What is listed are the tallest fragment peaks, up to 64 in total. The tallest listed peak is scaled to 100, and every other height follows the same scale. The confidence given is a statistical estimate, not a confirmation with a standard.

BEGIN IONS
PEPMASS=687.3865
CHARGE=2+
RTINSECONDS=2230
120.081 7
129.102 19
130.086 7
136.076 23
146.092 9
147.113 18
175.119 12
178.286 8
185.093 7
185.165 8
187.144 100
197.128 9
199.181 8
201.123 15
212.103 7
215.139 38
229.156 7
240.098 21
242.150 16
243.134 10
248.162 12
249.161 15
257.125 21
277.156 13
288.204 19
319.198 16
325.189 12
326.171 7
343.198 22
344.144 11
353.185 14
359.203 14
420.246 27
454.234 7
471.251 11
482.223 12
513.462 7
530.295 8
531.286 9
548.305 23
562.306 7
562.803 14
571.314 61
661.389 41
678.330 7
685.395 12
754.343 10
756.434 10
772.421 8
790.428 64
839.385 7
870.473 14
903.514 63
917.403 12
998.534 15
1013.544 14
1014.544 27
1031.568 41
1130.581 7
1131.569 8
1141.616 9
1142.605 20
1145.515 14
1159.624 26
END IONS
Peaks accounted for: {"a(2)": 187.144, "y(7)": 790.428, "y(8)": 903.514, "y(10)-H2O++": 571.314, "y(9)": 1031.568, "y(6)": 661.389, "b(2)": 215.139, "y(9)-NH3": 1014.544, "y(4)": 420.246, "y(10)": 1159.624, "y(5)": 548.305, "b(3)": 343.198, "int QQ": 257.125, "y(10)-NH3": 1142.605, "y(1)-H2O": 129.102, "y(1)": 147.113, "y(3)": 319.198, "int LQ": 242.150, "y(2)": 248.162, "b(3)-H2O": 325.189, "b(4)": 471.251, "int LE": 243.134, "y(10)-H2O": 1141.616, "b(2)-H2O": 197.128, "y(5)-H2O": 530.295, "y(7)-H2O": 772.421, "b(3)-NH3": 326.171, "y(1)-NH3": 130.086, "b(4)-NH3": 454.234}
Peptide call: TLQQLELQTATK
Probability correct: 99%
Other possibilities: none
Intensity explained: 65%
Cleavages seen: 10 of 11
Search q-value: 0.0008
Neutral mass: 1372.758 Da

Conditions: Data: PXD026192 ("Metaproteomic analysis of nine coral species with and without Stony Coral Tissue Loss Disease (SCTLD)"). Recorded for this sample: organism: Pseudodiploria strigosa; material: coral nubbin (tissue with skeleton). The protease here was trypsin. Spectra were acquired on Orbitrap Fusion Lumos.